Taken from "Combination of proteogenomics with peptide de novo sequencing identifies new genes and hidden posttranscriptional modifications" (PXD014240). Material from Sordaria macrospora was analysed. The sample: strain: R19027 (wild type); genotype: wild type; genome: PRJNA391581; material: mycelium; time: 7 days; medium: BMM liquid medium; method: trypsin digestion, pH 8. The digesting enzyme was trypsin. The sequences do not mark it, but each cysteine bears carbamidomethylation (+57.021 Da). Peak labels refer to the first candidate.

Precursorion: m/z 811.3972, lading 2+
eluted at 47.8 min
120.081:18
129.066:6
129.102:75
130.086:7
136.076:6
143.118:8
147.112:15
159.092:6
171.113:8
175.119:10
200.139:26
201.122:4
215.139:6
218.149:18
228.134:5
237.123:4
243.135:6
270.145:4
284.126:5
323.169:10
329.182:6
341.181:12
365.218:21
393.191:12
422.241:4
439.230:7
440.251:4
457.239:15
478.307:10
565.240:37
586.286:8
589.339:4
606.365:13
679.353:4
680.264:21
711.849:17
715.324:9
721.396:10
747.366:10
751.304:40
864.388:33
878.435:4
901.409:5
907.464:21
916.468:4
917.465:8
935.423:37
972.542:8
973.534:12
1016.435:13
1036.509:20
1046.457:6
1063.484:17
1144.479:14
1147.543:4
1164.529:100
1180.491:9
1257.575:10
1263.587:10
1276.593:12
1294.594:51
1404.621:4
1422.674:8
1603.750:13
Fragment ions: 147.112 [y1] | 218.149 [y2] | 365.218 [y3] | 478.307 [y4] | 606.365 [y5] | 721.396 [y6] | 907.464 [y7] | 1036.509 [y8] | 1294.594 [y10] | 1422.674 [y11] | 711.849 [y11^2] | 747.366 [y12^2] | 129.066 [b2] | 457.239 [b5] | 586.286 [b6] | 715.324 [b7] | 901.409 [b8] | 1016.435 [b9] | 1144.479 [b10] | 1257.575 [b11] | 1404.621 [b12] | 129.102 [y1-H2O] | 130.086 [y1-NH3] | 200.139 [y2-H2O] | 201.122 [y2-NH3] | 589.339 [y5-NH3] | 1147.543 [y9-H2O] | 1276.593 [y10-H2O] | 439.230 [b5-H2O] | 329.182 [AKE internal] | 120.081 [Imm-F] | 159.092 [Imm-W]
Assignment: GAAKEEEWN(deam)QLFAK 0.99
Modifications: deamidation on N9
Error: +0.9 ppm
Cleavages seen: 12 of 13
Source protein: Transketolase (SMACR_04018, A0A8S8ZPE7)
Position in protein: 306-319
Species: Sordaria macrospora
Precursor neutral mass: 1620.780 Da